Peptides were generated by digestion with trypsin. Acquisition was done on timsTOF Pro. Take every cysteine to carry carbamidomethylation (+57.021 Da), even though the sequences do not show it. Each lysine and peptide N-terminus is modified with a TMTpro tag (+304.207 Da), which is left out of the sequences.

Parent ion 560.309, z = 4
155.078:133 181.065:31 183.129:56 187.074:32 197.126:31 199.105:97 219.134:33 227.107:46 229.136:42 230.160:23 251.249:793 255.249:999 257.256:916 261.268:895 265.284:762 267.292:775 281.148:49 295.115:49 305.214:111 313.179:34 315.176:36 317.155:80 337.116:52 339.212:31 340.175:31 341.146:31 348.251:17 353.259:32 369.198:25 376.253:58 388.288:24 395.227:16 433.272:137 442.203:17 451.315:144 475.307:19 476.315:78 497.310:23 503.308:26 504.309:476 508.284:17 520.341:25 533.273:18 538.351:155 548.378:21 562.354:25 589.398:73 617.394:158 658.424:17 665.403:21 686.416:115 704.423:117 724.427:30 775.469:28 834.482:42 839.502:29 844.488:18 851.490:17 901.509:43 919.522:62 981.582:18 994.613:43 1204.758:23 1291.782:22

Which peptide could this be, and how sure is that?
AGAISASGPELEGAGQSK - secure

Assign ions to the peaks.
y1+ +K (451.315) | y2+ +S (538.351) | y6+ (851.490) | b1+ +A (376.253) | b2+ +G (433.272) | b3+ +A (504.309) | b4+ +I (617.394) | b5+ +S (704.423) | b6+ +A (775.469) | b8+ +SG (919.522) | y2-H2O+ (520.341) | b5-H2O+ (686.416) | b7-H2O+ (844.488) | b8-H2O+ (901.509) | a1+ (348.251) | a3+ (476.315) | a4+ (589.398) | whole tag (305.214)

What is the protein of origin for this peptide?
Neuroblast differentiation-associated protein AHNAK isoform X20 (Ahnak, A0A9J7GVT0), residues 228 to 245 (shared; other genes: 1).

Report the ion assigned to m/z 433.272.
That peak, m/z 433.272, is b2+: the first 2 residues (AG), charge 1+.